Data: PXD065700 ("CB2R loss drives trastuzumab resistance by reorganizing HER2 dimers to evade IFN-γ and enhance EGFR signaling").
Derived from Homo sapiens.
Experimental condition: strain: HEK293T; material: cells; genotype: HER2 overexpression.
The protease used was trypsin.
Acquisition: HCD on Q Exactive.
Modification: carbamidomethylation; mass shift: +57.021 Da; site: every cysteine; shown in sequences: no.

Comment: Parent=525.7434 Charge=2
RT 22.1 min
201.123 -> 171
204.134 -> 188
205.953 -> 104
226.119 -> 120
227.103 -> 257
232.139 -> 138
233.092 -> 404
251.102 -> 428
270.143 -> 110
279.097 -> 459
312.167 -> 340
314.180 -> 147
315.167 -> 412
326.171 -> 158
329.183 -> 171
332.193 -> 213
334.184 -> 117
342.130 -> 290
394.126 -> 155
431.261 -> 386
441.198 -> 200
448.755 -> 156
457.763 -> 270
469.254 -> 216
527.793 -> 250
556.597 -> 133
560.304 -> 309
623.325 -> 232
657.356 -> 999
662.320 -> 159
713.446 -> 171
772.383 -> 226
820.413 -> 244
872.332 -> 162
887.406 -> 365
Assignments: no ion series assigned
Suggested sequence: no confident match
Observed mass: 1049.472 Da